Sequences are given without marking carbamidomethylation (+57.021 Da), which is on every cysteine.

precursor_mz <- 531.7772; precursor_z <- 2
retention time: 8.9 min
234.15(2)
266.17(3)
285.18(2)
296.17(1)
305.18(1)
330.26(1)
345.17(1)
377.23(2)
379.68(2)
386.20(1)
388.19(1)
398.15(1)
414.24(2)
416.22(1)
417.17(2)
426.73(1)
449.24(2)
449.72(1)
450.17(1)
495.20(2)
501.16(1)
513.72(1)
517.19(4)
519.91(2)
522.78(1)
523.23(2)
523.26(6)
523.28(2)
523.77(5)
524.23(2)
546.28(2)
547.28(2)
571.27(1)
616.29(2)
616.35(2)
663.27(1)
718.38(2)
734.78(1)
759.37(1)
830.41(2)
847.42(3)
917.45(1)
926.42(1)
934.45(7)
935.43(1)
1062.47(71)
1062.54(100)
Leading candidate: KSEAEAAAASK (confidence 90%)
Modifications: none
Formula: C43H75N13O18
Precursor mass error: +4.3 ppm
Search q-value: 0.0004
Residues the ladder does not order: A4-A6, S10-K11
What each peak is: 234.15 [y2], 305.18 [y3], 345.17 [b3], 379.68 [b8++], 449.72 [b10-H2O++], 522.78 [parent-H2O++], 523.26 [parent-NH3++], 616.29 [b6], 718.38 [y8], 847.42 [y9], 934.45 [y10], 1062.54 [parent]

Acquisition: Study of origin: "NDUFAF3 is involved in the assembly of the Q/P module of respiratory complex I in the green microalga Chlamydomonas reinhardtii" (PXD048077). Derived from Chlamydomonas reinhardtii. Conditions of this sample: material: purified mitochondria; extract: immunoprecipitation eluate. Digested with trypsin. Tandem mass spectra were obtained on Q Exactive.